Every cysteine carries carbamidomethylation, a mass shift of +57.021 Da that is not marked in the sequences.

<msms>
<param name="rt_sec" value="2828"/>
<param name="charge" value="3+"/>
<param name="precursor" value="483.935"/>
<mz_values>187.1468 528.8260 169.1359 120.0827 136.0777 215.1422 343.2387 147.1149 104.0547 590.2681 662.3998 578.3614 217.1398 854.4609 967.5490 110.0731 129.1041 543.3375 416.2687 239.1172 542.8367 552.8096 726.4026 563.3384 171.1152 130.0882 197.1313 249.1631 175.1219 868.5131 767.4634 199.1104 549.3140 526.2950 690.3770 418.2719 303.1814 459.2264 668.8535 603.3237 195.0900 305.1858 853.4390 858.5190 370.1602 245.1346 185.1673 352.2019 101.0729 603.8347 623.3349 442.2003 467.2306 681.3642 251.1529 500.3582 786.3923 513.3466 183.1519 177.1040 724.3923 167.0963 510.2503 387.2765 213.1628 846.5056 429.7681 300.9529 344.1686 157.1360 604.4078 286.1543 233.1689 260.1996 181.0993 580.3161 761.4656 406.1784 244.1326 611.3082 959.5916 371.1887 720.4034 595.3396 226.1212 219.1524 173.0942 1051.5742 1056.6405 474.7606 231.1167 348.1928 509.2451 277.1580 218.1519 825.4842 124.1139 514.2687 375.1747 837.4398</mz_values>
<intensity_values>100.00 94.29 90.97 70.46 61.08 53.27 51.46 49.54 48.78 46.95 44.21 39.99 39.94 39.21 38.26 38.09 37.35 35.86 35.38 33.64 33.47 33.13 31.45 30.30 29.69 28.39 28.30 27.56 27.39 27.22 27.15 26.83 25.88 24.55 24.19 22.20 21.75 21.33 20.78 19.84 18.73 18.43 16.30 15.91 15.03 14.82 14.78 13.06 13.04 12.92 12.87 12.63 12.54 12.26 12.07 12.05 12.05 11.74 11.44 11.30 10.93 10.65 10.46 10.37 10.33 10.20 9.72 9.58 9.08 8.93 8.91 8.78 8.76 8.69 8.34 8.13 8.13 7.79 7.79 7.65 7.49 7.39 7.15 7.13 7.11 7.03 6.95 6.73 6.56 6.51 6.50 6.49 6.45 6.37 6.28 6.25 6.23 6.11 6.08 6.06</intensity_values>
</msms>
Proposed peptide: LMTHLQYFIQR, probability 99%
Mods: none; Theoretical neutral mass: 1448.7598 Da; Explained intensity: 28%; Backbone bonds with an ion: 10 of 10; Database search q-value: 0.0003
Labelled peaks: y1+ at 175.1219, y2+ at 303.1814, y3+ at 416.2687, y4+ at 563.3384, y5+ at 726.4026, y6+ at 854.4609, y7+ at 967.5490, y8++ at 552.8096, y10++ at 668.8535, b2+ at 245.1346, b6+ at 724.3923, y2-NH3+ at 286.1543, y6-NH3+ at 837.4398, a2+ at 217.1398, int THL at 352.2019, int MTH at 370.1602, immonium Q at 101.0729, immonium M at 104.0547, immonium H at 110.0731, immonium F at 120.0827, immonium Y at 136.0777

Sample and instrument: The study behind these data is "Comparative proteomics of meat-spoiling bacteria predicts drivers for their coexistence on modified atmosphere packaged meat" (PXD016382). Experimental condition: material: bacterial cells; medium: meat simulation medium; time: exponential growth phase. The protease here was trypsin. Precursors were fragmented using HCD; instrument: Q Exactive HF-X.